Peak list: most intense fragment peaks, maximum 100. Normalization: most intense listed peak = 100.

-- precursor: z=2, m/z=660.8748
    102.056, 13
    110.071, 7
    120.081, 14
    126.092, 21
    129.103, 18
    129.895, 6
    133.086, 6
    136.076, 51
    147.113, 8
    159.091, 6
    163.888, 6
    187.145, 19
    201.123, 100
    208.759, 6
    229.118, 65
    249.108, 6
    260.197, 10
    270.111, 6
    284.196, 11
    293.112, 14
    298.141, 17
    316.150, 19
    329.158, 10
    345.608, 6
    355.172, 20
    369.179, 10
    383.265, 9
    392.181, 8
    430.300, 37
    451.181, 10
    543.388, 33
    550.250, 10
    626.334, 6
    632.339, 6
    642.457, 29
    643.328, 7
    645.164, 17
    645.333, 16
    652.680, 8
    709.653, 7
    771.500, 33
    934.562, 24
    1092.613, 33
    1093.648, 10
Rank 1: VESAYEVIK(+42.01)LK
Estimated confidence: confident, 99%
Mods: acetylation on K9
Molecular formula: C61H101N13O19
Calculated monoisotopic mass: 1319.7337 Da
Precursor error: +1.0 ppm
Backbone bonds with an ion: 9 of 10
Neutral mass: 1319.735 Da
Cleavage: one end was not made by the enzyme
Order not shown by the fragments: V1-E2
Annotated peaks: y1 (147.113); y2 (260.197); y3 (430.300); y4 (543.388); y5 (642.457); y6 (771.500); y7 (934.562); b2 (229.118); b3 (316.150); b5 (550.250); y1-H2O (129.103); b3-H2O (298.141); b4-H2O (369.179); a2 (201.123); internal-IK(+42.01) (284.196); internal-YE (293.112); internal-VIK(+42.01) (383.265); internal-YEV (392.181); internal-ESAY (451.181); imm(E) (102.056); imm(K(ac)-NH3) (126.092); imm(Y) (136.076)

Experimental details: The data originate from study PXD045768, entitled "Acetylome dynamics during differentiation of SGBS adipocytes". Sample origin: Homo sapiens. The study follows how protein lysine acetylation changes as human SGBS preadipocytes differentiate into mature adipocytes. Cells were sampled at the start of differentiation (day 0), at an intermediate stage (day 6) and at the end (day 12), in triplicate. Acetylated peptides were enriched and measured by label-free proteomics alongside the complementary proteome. Sample details: strain: SGBS; material: differentiating adipocytes (cells); treatment: adipogenic differentiation; extract: acetyl-lysine immunoaffinity enriched peptides. Protein cleavage by trypsin. Instrument: Q Exactive HF.